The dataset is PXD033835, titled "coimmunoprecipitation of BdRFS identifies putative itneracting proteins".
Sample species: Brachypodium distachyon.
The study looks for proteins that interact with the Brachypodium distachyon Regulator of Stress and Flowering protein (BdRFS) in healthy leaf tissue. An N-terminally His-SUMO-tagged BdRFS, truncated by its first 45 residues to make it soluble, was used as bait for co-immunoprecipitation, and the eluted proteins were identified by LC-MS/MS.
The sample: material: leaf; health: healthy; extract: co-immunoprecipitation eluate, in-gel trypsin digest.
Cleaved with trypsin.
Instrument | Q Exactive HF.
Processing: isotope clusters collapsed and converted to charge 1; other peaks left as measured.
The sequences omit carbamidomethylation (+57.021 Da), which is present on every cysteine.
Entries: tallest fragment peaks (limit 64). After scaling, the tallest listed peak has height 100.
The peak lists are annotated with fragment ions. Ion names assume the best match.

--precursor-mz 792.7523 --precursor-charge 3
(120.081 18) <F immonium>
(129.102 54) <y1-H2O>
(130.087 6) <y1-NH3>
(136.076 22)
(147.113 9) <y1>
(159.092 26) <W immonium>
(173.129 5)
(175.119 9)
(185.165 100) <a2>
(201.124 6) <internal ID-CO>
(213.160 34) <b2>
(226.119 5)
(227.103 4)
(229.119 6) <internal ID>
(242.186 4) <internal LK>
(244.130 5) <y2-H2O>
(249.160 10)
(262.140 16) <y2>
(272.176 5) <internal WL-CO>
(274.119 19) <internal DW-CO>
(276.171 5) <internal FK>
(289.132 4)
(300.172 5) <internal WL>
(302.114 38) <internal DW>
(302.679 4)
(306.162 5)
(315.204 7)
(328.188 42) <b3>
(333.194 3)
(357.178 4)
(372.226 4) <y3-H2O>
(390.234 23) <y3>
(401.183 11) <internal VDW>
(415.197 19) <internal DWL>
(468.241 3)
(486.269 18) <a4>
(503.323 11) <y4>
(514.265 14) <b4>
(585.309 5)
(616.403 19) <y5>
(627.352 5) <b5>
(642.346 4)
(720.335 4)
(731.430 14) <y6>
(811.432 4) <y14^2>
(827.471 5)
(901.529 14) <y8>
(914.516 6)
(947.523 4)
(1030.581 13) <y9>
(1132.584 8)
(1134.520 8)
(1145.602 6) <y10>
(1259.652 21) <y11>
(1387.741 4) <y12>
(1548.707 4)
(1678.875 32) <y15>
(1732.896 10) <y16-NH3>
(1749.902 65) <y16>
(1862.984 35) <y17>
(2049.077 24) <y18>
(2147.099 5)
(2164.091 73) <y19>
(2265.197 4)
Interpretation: IVDWLAGSFKNDEGIDLLKDK, high, 99%
Modifications: none; Chemical formula: C108H170N26O34; Calculated monoisotopic mass: 2375.2373 Da; Mass error: -0.9 ppm; Intensity explained: 85%; Cleavages seen: 17 of 20; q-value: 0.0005; Protein match: Uncharacterized protein (LOC100825296, I1HKJ4); Residues: 276-296